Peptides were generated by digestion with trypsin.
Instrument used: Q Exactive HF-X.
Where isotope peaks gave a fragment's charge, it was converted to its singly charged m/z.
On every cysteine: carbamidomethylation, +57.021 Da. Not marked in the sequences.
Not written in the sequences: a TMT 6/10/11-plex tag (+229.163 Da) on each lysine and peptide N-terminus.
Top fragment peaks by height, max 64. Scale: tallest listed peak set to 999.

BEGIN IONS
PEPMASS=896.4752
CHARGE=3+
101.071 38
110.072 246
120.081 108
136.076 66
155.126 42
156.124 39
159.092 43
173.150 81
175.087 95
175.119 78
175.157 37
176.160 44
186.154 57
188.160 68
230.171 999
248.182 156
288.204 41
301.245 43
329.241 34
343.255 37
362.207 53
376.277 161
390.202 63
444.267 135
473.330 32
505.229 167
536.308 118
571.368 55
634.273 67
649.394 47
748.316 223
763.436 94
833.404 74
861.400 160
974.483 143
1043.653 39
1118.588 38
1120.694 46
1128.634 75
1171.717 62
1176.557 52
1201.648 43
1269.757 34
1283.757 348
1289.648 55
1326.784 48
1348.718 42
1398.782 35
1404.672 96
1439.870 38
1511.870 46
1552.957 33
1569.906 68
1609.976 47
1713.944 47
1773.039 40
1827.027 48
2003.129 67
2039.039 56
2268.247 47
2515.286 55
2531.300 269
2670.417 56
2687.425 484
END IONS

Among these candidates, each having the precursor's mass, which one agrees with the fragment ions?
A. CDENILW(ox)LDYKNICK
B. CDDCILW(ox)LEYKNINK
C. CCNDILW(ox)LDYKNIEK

The answer is A, CDENILW(ox)LDYKNICK. Matched ions (b and y): 20 for A, 3 for B and 2 for C.

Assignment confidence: highly likely
Fragment matches:
y1	376.277
y2	536.308
y3	649.394
y4	763.436
y5	1120.694
y6	1283.757
y7	1398.782
y8	1511.870
y9	1713.944
y10	1827.027
b1	390.202
b2	505.229
b3	634.273
b4	748.316
b5	861.400
b6	974.483
b7	1176.557
b8	1289.648
b9	1404.672
b12	2039.039
a1	362.207
a5	833.404
precursor	2687.425
imm Y	136.076
imm W	159.092
intact tag	230.171